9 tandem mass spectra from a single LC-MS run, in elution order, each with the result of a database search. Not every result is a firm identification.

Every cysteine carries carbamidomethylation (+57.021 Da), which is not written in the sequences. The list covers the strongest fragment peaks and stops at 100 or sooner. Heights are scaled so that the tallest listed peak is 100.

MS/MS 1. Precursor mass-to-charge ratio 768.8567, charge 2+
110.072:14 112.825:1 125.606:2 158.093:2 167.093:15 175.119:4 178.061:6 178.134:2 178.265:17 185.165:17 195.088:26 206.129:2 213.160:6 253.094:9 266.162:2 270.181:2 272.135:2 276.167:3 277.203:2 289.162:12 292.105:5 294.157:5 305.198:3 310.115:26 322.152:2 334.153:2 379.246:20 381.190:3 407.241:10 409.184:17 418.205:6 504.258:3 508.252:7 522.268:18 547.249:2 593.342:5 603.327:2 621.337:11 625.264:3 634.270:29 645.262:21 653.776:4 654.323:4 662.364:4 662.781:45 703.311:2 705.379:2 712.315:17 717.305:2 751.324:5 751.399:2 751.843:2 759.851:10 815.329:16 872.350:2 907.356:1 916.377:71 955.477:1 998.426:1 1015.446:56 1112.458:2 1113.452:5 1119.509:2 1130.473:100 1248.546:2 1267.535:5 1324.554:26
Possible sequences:
- IVGHDVTN(-nh3)GNEEGGR, speculative, 35%
- IVGHDVTNGN(-nh3)EEGGR, speculative, 35%
- none of these, speculative, 30%
The fragments leave the site open.
Explained peaks, assuming the first:
y1: 175.119
y3: 289.162
y4: 418.205
y5: 547.249
y8: 815.329
y9: 916.377
y10: 1015.446
y11: 1130.473
y12: 1267.535
y12(2+): 634.270
y13: 1324.554
y13(2+): 662.781
y14(2+): 712.315
b2: 213.160
b3: 270.181
b4: 407.241
b5: 522.268
b6: 621.337
b11: 1119.509
b12: 1248.546
y1-NH3: 158.093
y3-NH3: 272.135
y10-NH3: 998.426
y11-H2O: 1112.458
y11-NH3: 1113.452
y12-H2O(2+): 625.264
y13-H2O(2+): 653.776
y14-H2O(2+): 703.311
b5-H2O: 504.258
b6-H2O: 603.327
a2: 185.165
a4: 379.246
a6: 593.342
prec-H2O(2+): 759.851
internal GH-CO: 167.093
internal GH: 195.088
internal HD: 253.094
internal VGH: 294.157
internal GHD: 310.115
internal VGHD: 409.184
imm. H: 110.072

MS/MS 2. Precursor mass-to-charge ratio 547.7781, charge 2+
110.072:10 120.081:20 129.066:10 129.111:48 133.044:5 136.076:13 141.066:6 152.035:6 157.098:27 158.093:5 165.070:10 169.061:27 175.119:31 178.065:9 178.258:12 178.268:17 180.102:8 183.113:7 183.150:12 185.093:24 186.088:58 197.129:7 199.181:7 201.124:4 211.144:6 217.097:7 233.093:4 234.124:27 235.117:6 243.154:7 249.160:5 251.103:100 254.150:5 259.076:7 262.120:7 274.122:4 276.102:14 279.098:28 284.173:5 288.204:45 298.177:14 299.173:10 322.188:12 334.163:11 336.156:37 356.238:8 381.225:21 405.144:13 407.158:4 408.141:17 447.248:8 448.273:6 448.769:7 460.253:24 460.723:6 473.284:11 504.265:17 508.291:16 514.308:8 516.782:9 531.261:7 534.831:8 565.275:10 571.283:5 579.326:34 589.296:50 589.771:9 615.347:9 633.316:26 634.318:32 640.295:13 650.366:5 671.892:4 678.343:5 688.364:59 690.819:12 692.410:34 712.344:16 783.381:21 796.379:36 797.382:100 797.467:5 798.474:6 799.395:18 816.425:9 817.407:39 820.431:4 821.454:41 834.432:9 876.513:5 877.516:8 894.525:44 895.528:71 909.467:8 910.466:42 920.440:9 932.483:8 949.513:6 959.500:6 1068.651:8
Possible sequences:
- SPIYCALNR isolated at M+1, fair, 75%
- none of these, speculative, 25%
Explained peaks:
y1: 175.119
y4: 473.284
y5: 633.316
y6: 796.379
y7: 909.467
b2: 185.093
b3: 298.177
y1-NH3: 158.093
a2: 157.098
imm. C(cam): 133.044
imm. Y: 136.076
y5 13C: 634.318
y6 13C: 797.382
y7 13C: 910.466

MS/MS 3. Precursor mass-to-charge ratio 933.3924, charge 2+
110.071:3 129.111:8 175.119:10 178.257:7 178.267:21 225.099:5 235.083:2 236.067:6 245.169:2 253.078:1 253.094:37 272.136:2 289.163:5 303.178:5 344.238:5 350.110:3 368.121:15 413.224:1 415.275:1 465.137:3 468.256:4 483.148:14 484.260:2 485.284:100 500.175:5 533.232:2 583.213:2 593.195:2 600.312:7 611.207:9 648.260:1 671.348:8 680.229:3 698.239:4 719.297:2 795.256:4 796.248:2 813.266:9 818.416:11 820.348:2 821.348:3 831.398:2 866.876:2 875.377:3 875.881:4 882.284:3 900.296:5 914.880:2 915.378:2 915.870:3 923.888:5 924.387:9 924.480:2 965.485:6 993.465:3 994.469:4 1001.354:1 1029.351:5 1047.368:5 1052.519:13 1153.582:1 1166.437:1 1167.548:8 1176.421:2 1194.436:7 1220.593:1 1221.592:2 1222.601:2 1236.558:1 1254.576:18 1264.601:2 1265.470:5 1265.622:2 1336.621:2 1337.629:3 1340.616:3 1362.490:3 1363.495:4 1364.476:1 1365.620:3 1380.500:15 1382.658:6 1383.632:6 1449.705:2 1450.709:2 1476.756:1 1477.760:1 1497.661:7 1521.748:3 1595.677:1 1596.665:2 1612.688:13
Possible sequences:
- DHDDQSDSFFADPVNR isolated at M+1, firm, 99%
Mods: none
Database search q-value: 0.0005
Explained peaks:
y1: 175.119
y2: 289.163
y4: 485.284
y5: 600.312
y6: 671.348
y7: 818.416
y8: 965.485
y9: 1052.519
y10: 1167.548
y11: 1254.576
y13: 1497.661
y14: 1612.688
y15(2+): 875.377
b2: 253.094
b3: 368.121
b4: 483.148
b5: 611.207
b6: 698.239
b7: 813.266
b8: 900.296
b9: 1047.368
b10: 1194.436
b11: 1265.470
b12: 1380.500
y2-NH3: 272.136
y4-NH3: 468.256
y11-H2O: 1236.558
y12-NH3: 1365.620
y14-NH3: 1595.677
b2-H2O: 235.083
b3-H2O: 350.110
b4-H2O: 465.137
b5-H2O: 593.195
b6-H2O: 680.229
b7-H2O: 795.256
b8-H2O: 882.284
b9-H2O: 1029.351
b10-H2O: 1176.421
b12-H2O: 1362.490
a2: 225.099
a5: 583.213
a10: 1166.437
prec-H2O(2+): 923.888
prec-NH3(2+): 924.387
imm. H: 110.071
y15(2+) 13C: 875.881
b12-H2O 13C: 1363.495

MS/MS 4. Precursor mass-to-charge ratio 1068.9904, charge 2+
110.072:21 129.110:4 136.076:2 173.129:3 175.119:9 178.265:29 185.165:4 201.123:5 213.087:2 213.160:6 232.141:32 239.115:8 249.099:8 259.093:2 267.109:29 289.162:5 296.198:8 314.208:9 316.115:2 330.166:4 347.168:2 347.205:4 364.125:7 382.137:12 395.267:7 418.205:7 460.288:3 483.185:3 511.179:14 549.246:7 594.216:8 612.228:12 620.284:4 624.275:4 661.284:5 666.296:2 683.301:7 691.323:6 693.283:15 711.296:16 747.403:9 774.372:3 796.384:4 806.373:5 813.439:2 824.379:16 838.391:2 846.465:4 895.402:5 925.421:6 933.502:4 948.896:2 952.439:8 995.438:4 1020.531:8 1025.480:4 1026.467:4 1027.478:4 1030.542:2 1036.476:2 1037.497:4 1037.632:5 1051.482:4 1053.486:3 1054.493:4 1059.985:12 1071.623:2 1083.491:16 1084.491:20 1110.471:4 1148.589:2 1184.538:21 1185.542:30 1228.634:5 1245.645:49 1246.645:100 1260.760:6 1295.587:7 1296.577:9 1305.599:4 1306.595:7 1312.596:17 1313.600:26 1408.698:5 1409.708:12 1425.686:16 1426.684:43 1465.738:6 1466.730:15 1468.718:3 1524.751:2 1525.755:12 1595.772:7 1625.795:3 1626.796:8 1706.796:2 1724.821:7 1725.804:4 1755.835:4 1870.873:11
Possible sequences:
- HEDETVLQTGTSFAAMADGR isolated at M+1, firm, 99%
Mods: none
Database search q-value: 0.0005
Explained peaks:
y1: 175.119
y2: 232.141
y3: 347.168
y4: 418.205
y5: 549.246
y6: 620.284
y7: 691.323
y8: 838.391
y9: 925.421
y10: 1026.467
y11: 1083.491
y12: 1184.538
y13: 1312.596
y14: 1425.686
y15: 1524.751
y16: 1625.795
b2: 267.109
b3: 382.137
b4: 511.179
b5: 612.228
b6: 711.296
b7: 824.379
b8: 952.439
b9: 1053.486
b17(2+): 895.402
b2-H2O: 249.099
b3-H2O: 364.125
b5-H2O: 594.216
b6-H2O: 693.283
b7-H2O: 806.373
a2: 239.115
a4: 483.185
a6: 683.301
a7: 796.384
prec-NH3(2+): 1059.985
internal TVL-H2O: 296.198
internal TVL: 314.208
internal ETV: 330.166
imm. H: 110.072
y10 13C: 1027.478
b9 13C: 1054.493
y11 13C: 1084.491
y12 13C: 1185.542
y13 13C: 1313.600
y14 13C: 1426.684
y15 13C: 1525.755
y16 13C: 1626.796

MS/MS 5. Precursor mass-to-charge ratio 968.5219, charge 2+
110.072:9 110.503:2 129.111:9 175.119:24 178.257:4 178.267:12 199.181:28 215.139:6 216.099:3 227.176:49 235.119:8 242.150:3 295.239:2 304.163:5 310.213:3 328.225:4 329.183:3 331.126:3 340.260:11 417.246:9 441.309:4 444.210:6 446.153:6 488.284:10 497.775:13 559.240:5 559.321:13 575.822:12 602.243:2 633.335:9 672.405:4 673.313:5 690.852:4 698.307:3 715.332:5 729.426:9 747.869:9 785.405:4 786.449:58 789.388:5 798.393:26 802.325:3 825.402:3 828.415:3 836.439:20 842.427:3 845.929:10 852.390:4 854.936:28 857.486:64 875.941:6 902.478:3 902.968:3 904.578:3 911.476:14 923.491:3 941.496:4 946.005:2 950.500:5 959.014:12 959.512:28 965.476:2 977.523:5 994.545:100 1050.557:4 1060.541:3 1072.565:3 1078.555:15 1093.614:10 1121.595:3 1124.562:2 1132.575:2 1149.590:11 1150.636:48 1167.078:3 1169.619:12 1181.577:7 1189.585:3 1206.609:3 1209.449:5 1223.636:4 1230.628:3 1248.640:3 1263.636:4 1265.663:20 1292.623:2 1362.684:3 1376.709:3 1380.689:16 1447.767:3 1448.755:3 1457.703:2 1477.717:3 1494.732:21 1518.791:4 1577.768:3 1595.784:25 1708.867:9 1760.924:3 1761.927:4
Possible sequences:
- ILLTNDDGVHAGGLAALER isolated at M+1, firm, 99%
Mods: none
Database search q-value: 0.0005
Explained peaks:
y1: 175.119
y2: 304.163
y3: 417.246
y4: 488.284
y5: 559.321
y6: 672.405
y7: 729.426
y8: 786.449
y9: 857.486
y10: 994.545
y10(2+): 497.775
y11: 1093.614
y12: 1150.636
y12(2+): 575.822
y13: 1265.663
y13(2+): 633.335
y14: 1380.689
y14(2+): 690.852
y15: 1494.732
y15(2+): 747.869
y16: 1595.784
y16(2+): 798.393
y17: 1708.867
y17(2+): 854.936
y18(2+): 911.476
b2: 227.176
b3: 340.260
b4: 441.309
b7: 785.405
b8: 842.427
b9: 941.496
b10: 1078.555
b11: 1149.590
b12: 1206.609
b13: 1263.636
b14: 1376.709
b15: 1447.767
b16: 1518.791
b18: 1760.924
y10-NH3: 977.523
y13-NH3: 1248.640
y14-H2O: 1362.684
y15-NH3: 1477.717
y16-H2O: 1577.768
y16-H2O(2+): 789.388
y17-H2O(2+): 845.929
y18-H2O(2+): 902.478
y18-NH3(2+): 902.968
b8-NH3: 825.402
b9-H2O: 923.491
b10-H2O: 1060.541
b11-NH3: 1132.575
b12-NH3: 1189.585
a2: 199.181
a10: 1050.557
a11: 1121.595
prec-H2O(2+): 959.014
prec-NH3(2+): 959.512
internal LT: 215.139
internal TN: 216.099
internal GLA: 242.150
internal LLT-H2O: 310.213
internal LLT: 328.225
internal LTN: 329.183
internal TND: 331.126
internal LTND: 444.210
internal TNDD: 446.153
imm. H: 110.072
b18 13C: 1761.927

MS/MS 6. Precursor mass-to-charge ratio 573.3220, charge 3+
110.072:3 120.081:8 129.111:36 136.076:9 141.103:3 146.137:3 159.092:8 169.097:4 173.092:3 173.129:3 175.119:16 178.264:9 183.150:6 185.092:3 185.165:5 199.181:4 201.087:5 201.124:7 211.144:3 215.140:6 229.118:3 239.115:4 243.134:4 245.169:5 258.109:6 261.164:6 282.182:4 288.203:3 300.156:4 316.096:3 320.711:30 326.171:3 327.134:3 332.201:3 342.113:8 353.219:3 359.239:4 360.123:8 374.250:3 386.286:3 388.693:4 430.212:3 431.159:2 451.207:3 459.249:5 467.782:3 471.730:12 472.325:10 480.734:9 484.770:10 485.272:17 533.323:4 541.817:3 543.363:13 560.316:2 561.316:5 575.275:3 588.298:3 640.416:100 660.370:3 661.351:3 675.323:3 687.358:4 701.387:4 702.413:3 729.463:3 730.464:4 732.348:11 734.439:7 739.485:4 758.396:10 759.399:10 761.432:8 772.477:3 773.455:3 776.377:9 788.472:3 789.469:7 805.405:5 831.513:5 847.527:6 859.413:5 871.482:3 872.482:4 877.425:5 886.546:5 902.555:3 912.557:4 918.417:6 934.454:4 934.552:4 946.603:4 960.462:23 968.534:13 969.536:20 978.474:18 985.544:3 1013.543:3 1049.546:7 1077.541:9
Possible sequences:
- M(ox)FRPLDTTVPALAIR isolated at M+1, firm, 99%
Mods: oxidation on M1
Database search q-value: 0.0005
Explained peaks:
y1: 175.119
y2: 288.203
y3: 359.239
y4: 472.325
y5: 543.363
y6: 640.416
y6(2+): 320.711
y7: 739.485
b5: 661.351
b6: 776.377
b6(2+): 388.693
b7: 877.425
b8: 978.474
b9: 1077.541
b7-H2O: 859.413
b7-H2O(2+): 430.212
b8-H2O: 960.462
b8-H2O(2+): 480.734
b9-CH4SO: 1013.543
a9: 1049.546
internal PAL: 282.182
internal PLD: 326.171
internal PALA: 353.219
imm. F: 120.081

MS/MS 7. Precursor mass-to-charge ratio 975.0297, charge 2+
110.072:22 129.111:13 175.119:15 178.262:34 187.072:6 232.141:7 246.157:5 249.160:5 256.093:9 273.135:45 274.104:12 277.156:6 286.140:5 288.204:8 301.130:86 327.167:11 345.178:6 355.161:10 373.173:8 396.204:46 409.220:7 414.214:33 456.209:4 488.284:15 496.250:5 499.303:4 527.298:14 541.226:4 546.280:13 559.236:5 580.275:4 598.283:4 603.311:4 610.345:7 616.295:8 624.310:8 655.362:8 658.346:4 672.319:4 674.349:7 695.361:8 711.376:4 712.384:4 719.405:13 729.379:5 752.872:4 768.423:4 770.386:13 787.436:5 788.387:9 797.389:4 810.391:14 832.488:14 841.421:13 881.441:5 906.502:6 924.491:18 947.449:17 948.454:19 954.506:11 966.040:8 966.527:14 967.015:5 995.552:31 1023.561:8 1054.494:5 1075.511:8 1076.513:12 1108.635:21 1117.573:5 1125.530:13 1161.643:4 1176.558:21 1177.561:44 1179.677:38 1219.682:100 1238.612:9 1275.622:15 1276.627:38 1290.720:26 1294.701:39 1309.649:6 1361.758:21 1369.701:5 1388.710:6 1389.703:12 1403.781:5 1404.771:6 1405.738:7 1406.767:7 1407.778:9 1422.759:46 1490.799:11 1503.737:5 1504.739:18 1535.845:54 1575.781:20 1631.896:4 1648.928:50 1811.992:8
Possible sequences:
- IGSSLEAAPVVHIADAELR isolated at M+1, firm, 99%
Mods: none
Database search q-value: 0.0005
Explained peaks:
y1: 175.119
y2: 288.204
y4: 488.284
y5: 603.311
y6: 674.349
y7: 787.436
y8: 924.491
y9: 1023.561
y11: 1219.682
y11(2+): 610.345
y12: 1290.720
y13: 1361.758
y14: 1490.799
b4: 345.178
b7: 658.346
b8: 729.379
b4-H2O: 327.167
b8-H2O: 711.376
imm. H: 110.072
b8-H2O 13C: 712.384

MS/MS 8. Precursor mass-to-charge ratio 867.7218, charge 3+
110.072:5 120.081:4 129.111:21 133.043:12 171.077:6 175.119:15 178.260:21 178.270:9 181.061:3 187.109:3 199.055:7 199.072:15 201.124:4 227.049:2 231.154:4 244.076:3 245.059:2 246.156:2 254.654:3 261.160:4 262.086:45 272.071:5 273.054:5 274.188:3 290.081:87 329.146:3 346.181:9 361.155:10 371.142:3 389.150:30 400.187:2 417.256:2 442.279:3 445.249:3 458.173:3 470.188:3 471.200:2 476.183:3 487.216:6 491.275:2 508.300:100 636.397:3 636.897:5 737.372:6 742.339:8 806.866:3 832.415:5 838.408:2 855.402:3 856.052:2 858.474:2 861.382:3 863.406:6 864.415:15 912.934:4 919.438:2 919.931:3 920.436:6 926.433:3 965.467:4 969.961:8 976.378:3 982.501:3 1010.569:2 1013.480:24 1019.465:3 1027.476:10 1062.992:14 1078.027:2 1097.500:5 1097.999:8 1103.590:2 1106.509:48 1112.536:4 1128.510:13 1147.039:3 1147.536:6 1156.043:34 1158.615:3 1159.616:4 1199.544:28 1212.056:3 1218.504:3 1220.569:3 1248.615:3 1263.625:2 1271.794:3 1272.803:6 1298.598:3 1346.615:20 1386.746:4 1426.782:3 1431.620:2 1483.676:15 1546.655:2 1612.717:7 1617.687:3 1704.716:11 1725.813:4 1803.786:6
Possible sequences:
- CEVSADNVLEHFADFENDPHVR isolated at M+1, firm, 99%
Mods: only the fixed ones
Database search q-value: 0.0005
Explained peaks:
y1: 175.119
y2: 274.188
y4: 508.300
y4(2+): 254.654
y6: 737.372
y8: 1013.480
y9: 1128.510
y10: 1199.544
y11: 1346.615
y12: 1483.676
y12(2+): 742.339
y13: 1612.717
y13(2+): 806.866
y14: 1725.813
y14(2+): 863.406
y15(2+): 912.934
y16(2+): 969.961
y17(2+): 1027.476
y18(2+): 1062.992
y19(2+): 1106.509
y20(2+): 1156.043
y21(2+): 1220.569
b2: 290.081
b3: 389.150
b4: 476.183
y4-NH3: 491.275
y19-H2O(2+): 1097.500
y19-NH3(2+): 1097.999
y20-H2O(2+): 1147.039
y20-NH3(2+): 1147.536
y21-NH3(2+): 1212.056
b2-H2O: 272.071
b3-H2O: 371.142
b4-H2O: 458.173
a1: 133.043
a2: 262.086
a3: 361.155
prec-H2O(3+): 861.382
internal VS: 187.109
internal DNV: 329.146
internal HFAD: 471.200
imm. H: 110.072
imm. F: 120.081

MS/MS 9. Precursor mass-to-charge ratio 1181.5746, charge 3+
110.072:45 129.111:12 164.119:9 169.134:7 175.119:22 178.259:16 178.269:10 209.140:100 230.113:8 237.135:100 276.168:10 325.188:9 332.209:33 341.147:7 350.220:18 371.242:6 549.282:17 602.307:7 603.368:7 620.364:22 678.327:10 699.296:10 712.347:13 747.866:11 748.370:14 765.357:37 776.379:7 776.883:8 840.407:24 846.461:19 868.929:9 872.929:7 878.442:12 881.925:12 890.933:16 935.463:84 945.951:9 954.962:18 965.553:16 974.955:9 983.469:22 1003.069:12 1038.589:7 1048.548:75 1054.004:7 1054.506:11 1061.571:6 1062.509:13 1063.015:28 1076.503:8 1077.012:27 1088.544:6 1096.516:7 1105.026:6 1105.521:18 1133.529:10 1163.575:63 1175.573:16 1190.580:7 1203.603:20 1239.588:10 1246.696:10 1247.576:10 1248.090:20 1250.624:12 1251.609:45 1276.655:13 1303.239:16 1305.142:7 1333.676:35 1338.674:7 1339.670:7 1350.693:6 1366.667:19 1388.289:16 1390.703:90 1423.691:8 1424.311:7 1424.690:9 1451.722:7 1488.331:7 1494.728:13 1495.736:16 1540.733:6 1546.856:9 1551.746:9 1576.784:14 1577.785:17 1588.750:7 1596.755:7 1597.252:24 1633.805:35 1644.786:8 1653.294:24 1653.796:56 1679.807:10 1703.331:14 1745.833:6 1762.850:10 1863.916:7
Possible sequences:
- HVIGGRPEGWNYGAGQTQGWGGIDIGLSECLTR isolated at M+1, firm, 99%
Mods: only the fixed ones
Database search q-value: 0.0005
Explained peaks:
y1: 175.119
y2: 276.168
y4: 549.282
y5: 678.327
y6: 765.357
y7: 878.442
y8: 935.463
y9: 1048.548
y10: 1163.575
y11: 1276.655
y12: 1333.676
y13: 1390.703
y14: 1576.784
y15: 1633.805
y30(2+): 1596.755
y31(2+): 1653.294
b2: 237.135
b3: 350.220
b6: 620.364
b8: 846.461
b11: 1203.603
b11(2+): 602.307
b12: 1366.667
b13: 1423.691
b13(2+): 712.347
b14: 1494.728
b14(2+): 747.866
b15: 1551.746
b15(2+): 776.379
b16: 1679.807
b16(2+): 840.407
b17(2+): 890.933
b18(2+): 954.962
b19(2+): 983.469
b20(2+): 1076.503
b21(2+): 1105.026
b22(2+): 1133.529
y3-H2O: 371.242
y16-NH3(2+): 872.929
y31-NH3(2+): 1644.786
b3-H2O: 332.209
b17-H2O: 1762.850
b17-H2O(2+): 881.925
b18-H2O(2+): 945.951
b19-NH3(2+): 974.955
b21-NH3(2+): 1096.516
a2: 209.140
a12: 1338.674
prec-NH3(3+): 1175.573
internal QT: 230.113
imm. H: 110.072
b14(2+) 13C: 748.370
b15(2+) 13C: 776.883
b20(2+) 13C: 1077.012
b21(2+) 13C: 1105.521
a12 13C: 1339.670
b13 13C: 1424.690
b14 13C: 1495.736
y14 13C: 1577.785
y30(2+) 13C: 1597.252
y31(2+) 13C: 1653.796

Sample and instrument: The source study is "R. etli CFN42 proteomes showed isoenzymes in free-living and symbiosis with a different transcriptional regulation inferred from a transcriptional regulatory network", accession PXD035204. Organism(s): Rhizobium etli CFN 42. Conditions of this sample: strain: CFN42; material: free-living cells; setting: free-living culture; time: 6 h growth; medium: minimal medium with ammonium chloride and succinate. Cleavage enzyme: trypsin. Acquisition: HCD on LTQ.